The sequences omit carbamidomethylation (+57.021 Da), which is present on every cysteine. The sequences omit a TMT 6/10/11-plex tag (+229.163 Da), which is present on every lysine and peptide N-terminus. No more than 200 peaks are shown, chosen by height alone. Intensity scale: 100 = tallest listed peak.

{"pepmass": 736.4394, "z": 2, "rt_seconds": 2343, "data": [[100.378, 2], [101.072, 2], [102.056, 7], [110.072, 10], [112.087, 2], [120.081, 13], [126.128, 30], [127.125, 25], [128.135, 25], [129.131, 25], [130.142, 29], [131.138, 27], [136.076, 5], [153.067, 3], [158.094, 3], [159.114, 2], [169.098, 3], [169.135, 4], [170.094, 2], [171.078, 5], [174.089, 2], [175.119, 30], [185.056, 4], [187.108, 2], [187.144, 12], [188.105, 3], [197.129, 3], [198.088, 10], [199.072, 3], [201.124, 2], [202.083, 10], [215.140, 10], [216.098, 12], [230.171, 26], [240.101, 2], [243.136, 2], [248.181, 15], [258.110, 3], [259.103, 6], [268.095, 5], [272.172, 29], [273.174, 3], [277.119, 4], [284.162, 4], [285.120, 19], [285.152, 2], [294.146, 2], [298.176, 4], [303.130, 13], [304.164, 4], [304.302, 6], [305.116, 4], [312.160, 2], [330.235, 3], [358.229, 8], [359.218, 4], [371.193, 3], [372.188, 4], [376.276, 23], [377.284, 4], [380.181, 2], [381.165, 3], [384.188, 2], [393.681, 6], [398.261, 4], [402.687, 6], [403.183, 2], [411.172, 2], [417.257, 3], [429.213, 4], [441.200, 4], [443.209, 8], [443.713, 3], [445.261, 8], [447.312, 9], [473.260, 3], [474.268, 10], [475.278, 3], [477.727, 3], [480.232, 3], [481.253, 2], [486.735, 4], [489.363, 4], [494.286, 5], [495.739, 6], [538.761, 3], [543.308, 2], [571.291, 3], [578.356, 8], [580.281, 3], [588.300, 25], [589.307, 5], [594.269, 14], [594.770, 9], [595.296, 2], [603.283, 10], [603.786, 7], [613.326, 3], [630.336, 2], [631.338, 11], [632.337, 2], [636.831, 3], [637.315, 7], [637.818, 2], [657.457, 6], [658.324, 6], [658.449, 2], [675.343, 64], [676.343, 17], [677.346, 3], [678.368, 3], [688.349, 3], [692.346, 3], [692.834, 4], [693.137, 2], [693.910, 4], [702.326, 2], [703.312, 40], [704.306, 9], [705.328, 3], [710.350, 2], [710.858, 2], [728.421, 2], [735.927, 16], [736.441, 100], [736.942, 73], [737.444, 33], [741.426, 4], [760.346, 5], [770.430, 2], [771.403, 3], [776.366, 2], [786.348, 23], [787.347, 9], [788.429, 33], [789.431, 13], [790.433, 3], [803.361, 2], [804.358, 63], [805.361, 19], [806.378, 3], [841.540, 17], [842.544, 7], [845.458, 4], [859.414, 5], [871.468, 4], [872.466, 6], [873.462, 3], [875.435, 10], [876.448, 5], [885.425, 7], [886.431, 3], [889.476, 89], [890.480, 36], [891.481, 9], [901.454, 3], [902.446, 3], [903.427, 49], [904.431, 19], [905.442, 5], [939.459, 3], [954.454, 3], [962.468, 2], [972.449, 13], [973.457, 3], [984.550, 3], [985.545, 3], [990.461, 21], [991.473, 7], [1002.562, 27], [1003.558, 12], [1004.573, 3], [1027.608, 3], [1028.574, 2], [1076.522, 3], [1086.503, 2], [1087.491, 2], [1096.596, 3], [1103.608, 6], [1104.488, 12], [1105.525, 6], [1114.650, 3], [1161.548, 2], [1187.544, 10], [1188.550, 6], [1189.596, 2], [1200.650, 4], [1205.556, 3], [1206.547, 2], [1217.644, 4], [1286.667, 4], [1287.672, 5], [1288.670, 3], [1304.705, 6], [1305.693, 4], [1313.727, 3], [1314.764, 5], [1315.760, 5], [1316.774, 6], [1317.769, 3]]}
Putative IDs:
1) QSWPSPALK | 90%
Modified residues: only the fixed ones | Precursor mass error: +2.9 ppm | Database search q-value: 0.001 | Measured neutral mass: 1470.864 Da
Peak assignments:
Imm-Q: 101.072
reporter ion: 126.128
reporter ion: 127.125
reporter ion: 128.135
reporter ion: 129.131
reporter ion: 130.142
reporter ion: 131.138
tag ion: 230.171
a1: 330.235
b1: 358.229
y1: 376.276
b2: 445.261
y2: 489.363
b3-H2O: 613.326
b3: 631.338
b3 isotope: 632.337
y4: 657.457
prec++: 736.441
prec++ isotope: 736.942
prec++ 2nd isotope: 737.444
y6: 841.540
y6 isotope: 842.544
y7: 1027.608
b8: 1096.596
y8: 1114.650

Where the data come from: The origin of the sample is Rattus norvegicus. Sample conditions: material: adenohypophysis; multiplexed conditions: negative control and GnRH (gonadorelin) treated. The peptides come from proteins digested with trypsin. Spectra from Q Exactive HF, fragmentation method HCD.